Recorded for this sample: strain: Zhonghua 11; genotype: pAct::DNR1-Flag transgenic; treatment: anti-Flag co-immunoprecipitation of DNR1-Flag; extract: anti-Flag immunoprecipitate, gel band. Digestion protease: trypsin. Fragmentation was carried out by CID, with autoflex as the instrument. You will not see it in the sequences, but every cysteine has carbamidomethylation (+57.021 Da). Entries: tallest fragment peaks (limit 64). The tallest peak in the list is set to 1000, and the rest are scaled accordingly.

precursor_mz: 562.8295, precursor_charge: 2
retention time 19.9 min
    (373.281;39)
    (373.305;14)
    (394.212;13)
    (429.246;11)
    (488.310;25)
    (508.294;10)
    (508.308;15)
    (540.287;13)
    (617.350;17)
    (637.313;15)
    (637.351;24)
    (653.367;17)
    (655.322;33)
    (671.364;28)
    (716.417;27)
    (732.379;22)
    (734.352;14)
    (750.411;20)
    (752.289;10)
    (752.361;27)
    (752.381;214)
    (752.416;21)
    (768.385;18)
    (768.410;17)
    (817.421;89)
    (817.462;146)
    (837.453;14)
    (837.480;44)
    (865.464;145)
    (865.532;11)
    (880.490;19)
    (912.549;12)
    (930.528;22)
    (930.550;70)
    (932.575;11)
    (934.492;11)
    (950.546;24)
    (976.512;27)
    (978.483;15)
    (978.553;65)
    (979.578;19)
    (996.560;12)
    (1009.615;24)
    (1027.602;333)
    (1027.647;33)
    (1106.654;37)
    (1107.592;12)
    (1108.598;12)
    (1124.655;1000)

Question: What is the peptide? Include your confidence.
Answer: PPLTVEDLLK (very high, 99%)

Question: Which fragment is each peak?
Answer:
373.28	y3+ +LLK
488.31	y4+ +D
617.35	y5+ +E
716.42	y6+ +V
817.46	y7+ +T
930.55	y8+ +L
1027.60	y9+ +P
508.31	b5+
637.35	b6+ +E
752.38	b7+ +D
865.46	b8+ +L
978.55	b9+ +L
912.55	y8-H2O+
1124.66	parent+

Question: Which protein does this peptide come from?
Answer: Ribulose bisphosphate carboxylase small subunit, chloroplastic 1 (RBCS, Q0INY7), residues 66 to 75 (not unique: other genes encoding it, 2).

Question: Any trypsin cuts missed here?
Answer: It has none.

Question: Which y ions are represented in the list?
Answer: y3, y4, y5, y6, y7, y8 and y9.